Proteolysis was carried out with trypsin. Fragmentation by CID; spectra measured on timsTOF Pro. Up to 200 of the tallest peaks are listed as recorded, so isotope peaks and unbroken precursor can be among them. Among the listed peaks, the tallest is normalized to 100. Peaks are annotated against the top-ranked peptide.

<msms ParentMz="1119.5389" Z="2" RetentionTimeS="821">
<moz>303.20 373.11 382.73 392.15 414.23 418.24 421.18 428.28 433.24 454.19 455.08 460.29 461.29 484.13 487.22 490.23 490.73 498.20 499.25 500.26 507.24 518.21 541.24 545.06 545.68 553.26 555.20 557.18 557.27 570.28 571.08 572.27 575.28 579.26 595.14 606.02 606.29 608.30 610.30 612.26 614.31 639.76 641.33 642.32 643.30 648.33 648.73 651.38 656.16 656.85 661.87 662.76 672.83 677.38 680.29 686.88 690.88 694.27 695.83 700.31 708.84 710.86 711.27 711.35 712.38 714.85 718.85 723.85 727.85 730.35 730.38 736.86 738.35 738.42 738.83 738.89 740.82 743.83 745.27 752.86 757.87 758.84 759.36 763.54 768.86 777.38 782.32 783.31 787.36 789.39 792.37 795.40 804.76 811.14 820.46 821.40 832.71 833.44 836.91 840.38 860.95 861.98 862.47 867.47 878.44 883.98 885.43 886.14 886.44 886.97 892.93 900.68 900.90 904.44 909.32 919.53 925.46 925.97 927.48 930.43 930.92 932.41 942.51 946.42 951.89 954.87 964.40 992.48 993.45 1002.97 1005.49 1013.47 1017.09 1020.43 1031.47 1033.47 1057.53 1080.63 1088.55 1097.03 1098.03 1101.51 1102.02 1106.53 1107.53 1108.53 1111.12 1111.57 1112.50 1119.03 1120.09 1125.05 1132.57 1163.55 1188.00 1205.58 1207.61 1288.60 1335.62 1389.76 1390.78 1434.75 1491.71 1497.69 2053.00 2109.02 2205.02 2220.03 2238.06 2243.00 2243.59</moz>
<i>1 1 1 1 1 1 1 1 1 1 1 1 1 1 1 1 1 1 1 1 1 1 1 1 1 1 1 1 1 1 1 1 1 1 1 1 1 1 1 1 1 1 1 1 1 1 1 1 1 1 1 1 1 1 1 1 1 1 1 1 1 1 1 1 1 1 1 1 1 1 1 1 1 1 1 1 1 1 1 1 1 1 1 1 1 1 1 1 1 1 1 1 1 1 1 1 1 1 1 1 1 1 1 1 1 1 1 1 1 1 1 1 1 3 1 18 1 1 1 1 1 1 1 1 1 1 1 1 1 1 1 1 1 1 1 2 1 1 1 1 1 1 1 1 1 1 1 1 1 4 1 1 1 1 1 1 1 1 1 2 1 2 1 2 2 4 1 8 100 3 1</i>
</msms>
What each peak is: {"303.20": "y(3)", "454.19": "b(5)-H2O", "553.26": "b(6)-H2O", "642.32": "b(7)", "708.84": "y(13)-NH3^2", "787.36": "b(8)-H2O", "878.44": "y(8)", "886.44": "b(9)-H2O", "904.44": "b(9)", "992.48": "y(9)", "1005.49": "a(10)", "1033.47": "b(10)", "1106.53": "y(10)", "1107.53": "y(10) iso1", "1132.57": "b(11)", "1205.58": "y(11)", "2109.02": "y(20)", "2238.06": "parent"}
Candidate: Q(deam)GPTSVAYVEVNNNSM(ox)LNVGK (confidence 30%) / QGPTSVAYVEVNNNSM(ox)LNVGK as its M+1 isotope (confidence 5%) / none of these (confidence 65%)
A deamidated peptide is hard to tell from a heavier isotope of the unmodified one.